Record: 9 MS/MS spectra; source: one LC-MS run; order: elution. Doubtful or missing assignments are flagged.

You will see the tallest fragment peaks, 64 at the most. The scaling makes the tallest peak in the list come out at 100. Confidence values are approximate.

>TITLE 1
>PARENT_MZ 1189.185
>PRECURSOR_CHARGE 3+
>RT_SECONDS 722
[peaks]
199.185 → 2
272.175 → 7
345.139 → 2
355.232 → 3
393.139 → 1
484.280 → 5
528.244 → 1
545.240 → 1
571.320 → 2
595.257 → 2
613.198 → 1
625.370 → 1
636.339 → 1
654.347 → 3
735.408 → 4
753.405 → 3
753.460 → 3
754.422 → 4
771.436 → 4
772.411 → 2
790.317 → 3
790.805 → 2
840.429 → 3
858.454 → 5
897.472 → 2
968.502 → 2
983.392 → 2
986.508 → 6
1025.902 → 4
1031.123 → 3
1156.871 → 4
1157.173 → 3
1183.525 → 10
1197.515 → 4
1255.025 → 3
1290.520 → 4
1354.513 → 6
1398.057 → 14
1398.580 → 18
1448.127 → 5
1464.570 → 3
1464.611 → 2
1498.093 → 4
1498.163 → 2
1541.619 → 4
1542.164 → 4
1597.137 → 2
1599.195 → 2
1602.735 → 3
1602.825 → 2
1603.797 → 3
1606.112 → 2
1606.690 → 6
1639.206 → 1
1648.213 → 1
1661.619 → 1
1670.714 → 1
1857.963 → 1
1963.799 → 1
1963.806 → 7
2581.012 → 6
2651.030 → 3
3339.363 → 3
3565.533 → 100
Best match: LLQESTVSGAADNQTSPSAEDGTC(+57.02)Y(+79.97)ETSARSPR - more likely than not; or LLQESTVSGAADNQTSPSAEDGTC(+57.02)YETSARS(+79.97)PR - less likely
Localization is not certain.
Fragment ions (first sequence):
m/z 272.175: y2
m/z 1464.611: y12
m/z 790.317: y13^2+
m/z 1963.799: y17
m/z 1025.902: y18^2+
m/z 1255.025: y22^2+
m/z 1290.520: y23^2+
m/z 2651.030: y24
m/z 1398.057: y26^2+
m/z 1498.093: y28^2+
m/z 1541.619: y29^2+
m/z 3339.363: y31
m/z 355.232: b3
m/z 484.280: b4
m/z 571.320: b5
m/z 771.436: b7
m/z 858.454: b8
m/z 986.508: b10
m/z 1602.735: b16
m/z 1597.137: y30-18^2+
m/z 654.347: b6-18
m/z 753.405: b7-18
m/z 897.472: b9-18
m/z 968.502: b10-18
m/z 1639.206: b31-17^2+
m/z 1183.525: precursor-17^3+
m/z 3565.533: precursor
m/z 345.139: int QES

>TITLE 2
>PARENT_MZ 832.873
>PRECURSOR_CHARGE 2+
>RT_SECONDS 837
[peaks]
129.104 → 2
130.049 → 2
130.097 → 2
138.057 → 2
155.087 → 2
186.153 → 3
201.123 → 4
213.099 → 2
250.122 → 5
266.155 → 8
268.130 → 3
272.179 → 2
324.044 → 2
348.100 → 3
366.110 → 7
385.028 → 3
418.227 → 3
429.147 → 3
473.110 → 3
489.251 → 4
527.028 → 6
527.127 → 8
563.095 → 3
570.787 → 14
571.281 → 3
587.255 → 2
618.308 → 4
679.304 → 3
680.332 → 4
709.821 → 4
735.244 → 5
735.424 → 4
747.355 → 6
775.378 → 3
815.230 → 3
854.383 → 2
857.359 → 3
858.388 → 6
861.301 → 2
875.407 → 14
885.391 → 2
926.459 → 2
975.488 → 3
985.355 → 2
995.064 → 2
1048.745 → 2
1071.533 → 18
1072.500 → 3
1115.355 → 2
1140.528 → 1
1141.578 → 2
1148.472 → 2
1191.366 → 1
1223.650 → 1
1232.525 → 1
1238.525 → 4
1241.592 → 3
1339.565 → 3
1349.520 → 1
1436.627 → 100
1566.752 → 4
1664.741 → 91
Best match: DIPTS(+79.97)PVQEEAEAAK - almost certain
Bond coverage: 8 of 14; Order not fixed by the main ion series: D1-I2, P6-V7, E10-A11, E12-K15
Fragment ions:
m/z 418.227: y4
m/z 618.308: y6
m/z 747.355: y7
m/z 875.407: y8
m/z 1071.533: y10
m/z 1238.525: y11
m/z 1339.565: y12
m/z 1436.627: y13
m/z 858.388: y8-17
m/z 1241.592: y12-98
m/z 709.821: y13-18^2+
m/z 201.123: a2
m/z 1664.741: precursor

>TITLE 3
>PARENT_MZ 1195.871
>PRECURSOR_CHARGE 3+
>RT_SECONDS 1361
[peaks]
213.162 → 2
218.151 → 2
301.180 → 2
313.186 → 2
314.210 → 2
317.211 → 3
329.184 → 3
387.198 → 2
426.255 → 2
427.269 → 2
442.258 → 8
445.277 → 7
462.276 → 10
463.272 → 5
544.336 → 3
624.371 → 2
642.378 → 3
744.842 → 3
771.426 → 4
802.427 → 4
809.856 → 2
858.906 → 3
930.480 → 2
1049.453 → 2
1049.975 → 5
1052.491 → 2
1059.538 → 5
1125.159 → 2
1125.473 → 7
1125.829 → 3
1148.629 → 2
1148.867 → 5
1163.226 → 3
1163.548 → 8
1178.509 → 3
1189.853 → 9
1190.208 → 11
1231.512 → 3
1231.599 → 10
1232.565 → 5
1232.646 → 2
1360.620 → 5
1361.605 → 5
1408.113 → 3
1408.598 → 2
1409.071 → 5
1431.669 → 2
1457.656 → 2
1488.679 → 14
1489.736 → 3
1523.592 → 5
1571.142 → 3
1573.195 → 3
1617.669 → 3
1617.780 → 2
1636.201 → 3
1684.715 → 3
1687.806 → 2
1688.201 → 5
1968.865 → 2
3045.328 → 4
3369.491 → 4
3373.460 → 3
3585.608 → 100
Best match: IVTGAVTEDS(+79.97)ESVDKNGSVEGAEGDEQEEVQVAK - less likely; or IVTGAVTEDSES(+79.97)VDKNGSVEGAEGDEQEEVQVAK - less likely; or IVTGAVTEDSESVDKNGS(+79.97)VEGAEGDEQEEVQVAK - less likely
Localization is not certain.
Fragment ions (first sequence):
m/z 218.151: y2
m/z 445.277: y4
m/z 544.336: y5
m/z 802.427: y7
m/z 930.480: y8
m/z 1059.538: y9
m/z 1231.599: y11
m/z 1360.620: y12
m/z 1431.669: y13
m/z 1488.679: y14
m/z 744.842: y14^2+
m/z 858.906: y16^2+
m/z 1408.113: y26^2+
m/z 3045.328: y28
m/z 3373.460: y32
m/z 1125.159: y32^3+
m/z 213.162: b2
m/z 314.210: b3
m/z 442.258: b5
m/z 642.378: b7
m/z 771.426: b8
m/z 1968.865: b19
m/z 1049.453: b20^2+
m/z 1571.142: b30^2+
m/z 1684.715: b32^2+
m/z 427.269: y4-18
m/z 624.371: b7-18
m/z 1163.226: precursor-98^3+
m/z 1189.853: precursor-18^3+
m/z 1190.208: precursor-17^3+
m/z 3585.608: precursor
m/z 329.184: int VTGA
m/z 387.198: int KNGS

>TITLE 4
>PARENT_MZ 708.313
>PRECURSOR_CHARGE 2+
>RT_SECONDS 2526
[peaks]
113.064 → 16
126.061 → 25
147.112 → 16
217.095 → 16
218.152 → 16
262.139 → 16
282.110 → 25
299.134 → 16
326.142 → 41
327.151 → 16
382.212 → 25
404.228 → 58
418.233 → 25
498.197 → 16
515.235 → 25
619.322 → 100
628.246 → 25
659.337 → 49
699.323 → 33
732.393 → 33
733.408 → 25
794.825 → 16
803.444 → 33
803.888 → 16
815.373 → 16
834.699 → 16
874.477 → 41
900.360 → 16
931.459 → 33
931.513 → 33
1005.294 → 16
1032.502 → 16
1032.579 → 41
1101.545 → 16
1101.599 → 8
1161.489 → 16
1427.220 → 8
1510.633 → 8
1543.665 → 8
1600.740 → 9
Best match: S(+79.97)ESTGAALSQWAK - about even; or SES(+79.97)TGAALSQWAK - less likely; or SEST(+79.97)GAALSQWAK - less likely
Localization is not certain.
Fragment ions (first sequence):
m/z 147.112: y1
m/z 218.152: y2
m/z 404.228: y3
m/z 619.322: y5
m/z 732.393: y6
m/z 803.444: y7
m/z 874.477: y8
m/z 931.513: y9
m/z 699.323: b8-98
m/z 659.337: precursor-98^2+

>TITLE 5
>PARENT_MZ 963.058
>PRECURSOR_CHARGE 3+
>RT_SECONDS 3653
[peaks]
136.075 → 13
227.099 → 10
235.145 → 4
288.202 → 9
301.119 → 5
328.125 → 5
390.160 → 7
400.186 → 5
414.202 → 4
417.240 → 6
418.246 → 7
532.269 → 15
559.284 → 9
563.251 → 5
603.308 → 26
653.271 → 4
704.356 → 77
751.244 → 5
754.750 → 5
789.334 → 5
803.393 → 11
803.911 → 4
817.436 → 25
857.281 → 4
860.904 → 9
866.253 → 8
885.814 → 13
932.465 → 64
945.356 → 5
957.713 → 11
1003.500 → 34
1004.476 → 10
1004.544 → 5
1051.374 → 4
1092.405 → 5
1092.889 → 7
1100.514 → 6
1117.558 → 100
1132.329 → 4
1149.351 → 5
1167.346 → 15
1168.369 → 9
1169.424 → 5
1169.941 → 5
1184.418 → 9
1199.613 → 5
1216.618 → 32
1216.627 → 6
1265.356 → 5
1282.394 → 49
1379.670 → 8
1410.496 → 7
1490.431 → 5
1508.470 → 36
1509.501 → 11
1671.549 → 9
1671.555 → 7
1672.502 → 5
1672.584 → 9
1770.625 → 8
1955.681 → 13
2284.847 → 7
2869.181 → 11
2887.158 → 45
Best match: GGSGS(+79.97)PNNDDGEDPEYVNADITADELR - more likely than not; or GGS(+79.97)GSPNNDDGEDPEYVNADITADELR - less likely
Localization is not certain.
Fragment ions (first sequence):
m/z 288.202: y2
m/z 417.240: y3
m/z 532.269: y4
m/z 603.308: y5
m/z 704.356: y6
m/z 817.436: y7
m/z 932.465: y8
m/z 1003.500: y9
m/z 1117.558: y10
m/z 559.284: y10^2+
m/z 1216.618: y11
m/z 1379.670: y12
m/z 803.393: y14^2+
m/z 860.904: y15^2+
m/z 751.244: b8
m/z 866.253: b9
m/z 1167.346: b12
m/z 1282.394: b13
m/z 1508.470: b15
m/z 1671.549: b16
m/z 1770.625: b17
m/z 1955.681: b19
m/z 2284.847: b22
m/z 1100.514: y10-17
m/z 1199.613: y11-17
m/z 328.125: b5-98
m/z 653.271: b8-98
m/z 1149.351: b12-18
m/z 1184.418: b13-98
m/z 1265.356: b13-17
m/z 1410.496: b15-98
m/z 2887.158: precursor
m/z 136.075: Imm-Y

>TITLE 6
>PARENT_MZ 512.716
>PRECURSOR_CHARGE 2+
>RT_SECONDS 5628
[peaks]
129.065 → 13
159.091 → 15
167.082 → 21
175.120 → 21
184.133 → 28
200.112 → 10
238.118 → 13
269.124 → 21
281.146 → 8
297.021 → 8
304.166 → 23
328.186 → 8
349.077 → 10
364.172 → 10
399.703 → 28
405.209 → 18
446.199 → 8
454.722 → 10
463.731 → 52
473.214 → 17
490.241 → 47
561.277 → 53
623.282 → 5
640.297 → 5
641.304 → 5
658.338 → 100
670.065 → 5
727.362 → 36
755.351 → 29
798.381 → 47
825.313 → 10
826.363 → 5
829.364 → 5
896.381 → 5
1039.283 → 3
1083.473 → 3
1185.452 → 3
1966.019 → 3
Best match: GAAS(+79.97)PAWER - almost certain
Bond coverage: 7 of 8; Order not fixed by the main ion series: G1-A2
Fragment ions:
m/z 175.120: y1
m/z 304.166: y2
m/z 490.241: y3
m/z 561.277: y4
m/z 281.146: y4^2+
m/z 658.338: y5
m/z 825.313: y6
m/z 896.381: y7
m/z 129.065: b2
m/z 473.214: y3-17
m/z 641.304: y5-17
m/z 727.362: y6-98
m/z 798.381: y7-98
m/z 399.703: y7-98^2+
m/z 269.124: b4-98
m/z 623.282: b7-98
m/z 463.731: precursor-98^2+
m/z 159.091: Imm-W

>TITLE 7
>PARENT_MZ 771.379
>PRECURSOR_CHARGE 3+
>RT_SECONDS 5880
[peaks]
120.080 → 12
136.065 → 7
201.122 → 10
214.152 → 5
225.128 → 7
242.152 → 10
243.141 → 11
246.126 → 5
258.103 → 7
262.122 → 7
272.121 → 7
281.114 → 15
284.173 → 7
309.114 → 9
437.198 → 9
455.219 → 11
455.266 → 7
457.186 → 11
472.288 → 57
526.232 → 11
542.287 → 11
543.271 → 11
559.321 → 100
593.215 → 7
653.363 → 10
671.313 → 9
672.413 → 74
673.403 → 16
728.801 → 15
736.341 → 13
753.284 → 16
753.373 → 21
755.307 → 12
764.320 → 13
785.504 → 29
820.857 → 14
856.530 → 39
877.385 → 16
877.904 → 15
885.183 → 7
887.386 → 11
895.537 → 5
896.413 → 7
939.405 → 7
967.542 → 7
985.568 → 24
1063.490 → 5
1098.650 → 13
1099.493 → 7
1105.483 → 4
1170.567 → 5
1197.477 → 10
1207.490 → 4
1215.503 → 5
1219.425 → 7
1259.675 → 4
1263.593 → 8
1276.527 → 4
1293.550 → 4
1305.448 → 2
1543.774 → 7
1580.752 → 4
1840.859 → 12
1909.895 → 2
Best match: QLETAKS(+79.97)SEC(+57.02)LEALLSPSIR - about even; or QLETAKSS(+79.97)EC(+57.02)LEALLSPSIR - about even
Localization is not certain.
Fragment ions (first sequence):
m/z 472.288: y4
m/z 559.321: y5
m/z 672.413: y6
m/z 856.530: y8
m/z 985.568: y9
m/z 1098.650: y10
m/z 242.152: b2
m/z 543.271: b5
m/z 728.801: b12^2+
m/z 764.320: b13^2+
m/z 820.857: b14^2+
m/z 1840.859: b16
m/z 455.266: y4-17
m/z 542.287: y5-17
m/z 967.542: y9-18
m/z 1543.774: y14-98
m/z 455.219: b4-17
m/z 653.363: b6-18
m/z 755.307: b13-18^2+
m/z 214.152: a2
m/z 201.122: int LS

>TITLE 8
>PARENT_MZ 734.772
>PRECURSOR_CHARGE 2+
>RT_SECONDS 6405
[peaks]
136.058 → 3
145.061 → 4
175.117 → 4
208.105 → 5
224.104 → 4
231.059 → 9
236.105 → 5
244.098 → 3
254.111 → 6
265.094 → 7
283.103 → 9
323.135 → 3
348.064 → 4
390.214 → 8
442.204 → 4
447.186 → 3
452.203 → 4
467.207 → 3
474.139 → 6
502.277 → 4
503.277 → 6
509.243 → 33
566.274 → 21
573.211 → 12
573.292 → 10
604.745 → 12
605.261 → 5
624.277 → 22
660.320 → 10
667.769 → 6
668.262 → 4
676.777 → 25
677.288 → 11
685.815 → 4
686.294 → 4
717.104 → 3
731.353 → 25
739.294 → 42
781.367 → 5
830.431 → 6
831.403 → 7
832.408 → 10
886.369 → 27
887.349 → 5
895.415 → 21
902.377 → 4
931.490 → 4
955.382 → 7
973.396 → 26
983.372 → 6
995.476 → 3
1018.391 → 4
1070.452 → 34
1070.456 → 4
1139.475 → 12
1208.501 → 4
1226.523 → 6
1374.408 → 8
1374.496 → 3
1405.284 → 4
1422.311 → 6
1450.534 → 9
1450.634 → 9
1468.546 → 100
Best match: GSSS(+79.97)PSFDDGNYR - highly likely
Bond coverage: 8 of 12; Order not fixed by the main ion series: G1-S2, S3-S4, G10-Y12
Fragment ions:
m/z 175.117: y1
m/z 509.243: y4
m/z 624.277: y5
m/z 739.294: y6
m/z 886.369: y7
m/z 973.396: y8
m/z 1070.452: y9
m/z 145.061: b2
m/z 955.382: y8-18
m/z 1139.475: y10-98
m/z 1226.523: y11-98
m/z 447.186: int PSFD

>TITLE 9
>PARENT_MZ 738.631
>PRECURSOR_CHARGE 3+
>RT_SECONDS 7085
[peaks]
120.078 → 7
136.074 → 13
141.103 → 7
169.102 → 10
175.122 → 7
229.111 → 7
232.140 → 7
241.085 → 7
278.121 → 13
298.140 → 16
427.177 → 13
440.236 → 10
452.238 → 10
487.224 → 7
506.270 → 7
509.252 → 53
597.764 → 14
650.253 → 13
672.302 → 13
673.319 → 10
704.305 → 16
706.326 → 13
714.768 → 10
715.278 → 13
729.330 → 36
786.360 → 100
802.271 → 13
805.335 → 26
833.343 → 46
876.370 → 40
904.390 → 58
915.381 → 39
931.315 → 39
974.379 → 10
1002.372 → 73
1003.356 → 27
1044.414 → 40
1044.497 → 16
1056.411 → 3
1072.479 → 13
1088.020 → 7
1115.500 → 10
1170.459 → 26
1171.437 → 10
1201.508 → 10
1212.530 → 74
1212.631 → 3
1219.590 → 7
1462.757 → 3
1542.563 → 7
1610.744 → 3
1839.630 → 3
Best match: S(+79.97)RYGEEEAPAEEGGYGGYGR - almost certain
Bond coverage: 11 of 19; Order not fixed by the main ion series: S1-E6, P9-A10, G16-Y18
Fragment ions:
m/z 175.122: y1
m/z 232.140: y2
m/z 509.252: y5
m/z 672.302: y6
m/z 729.330: y7
m/z 786.360: y8
m/z 915.381: y9
m/z 1212.530: y12
m/z 802.271: b6
m/z 931.315: b7
m/z 1002.372: b8
m/z 1170.459: b10
m/z 650.253: b11^2+
m/z 714.768: b12^2+
m/z 1542.563: b14
m/z 597.764: y12-18^2+
m/z 704.305: b6-98
m/z 833.343: b7-98
m/z 904.390: b8-98
m/z 1072.479: b10-98
m/z 1201.508: b11-98
m/z 298.140: int EAP
m/z 136.074: Imm-Y

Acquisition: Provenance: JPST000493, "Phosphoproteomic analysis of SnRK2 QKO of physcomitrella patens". The sample: organism: Physcomitrella patens. The digest was prepared with trypsin. Measurements were performed with TripleTOF 5600 as the instrument.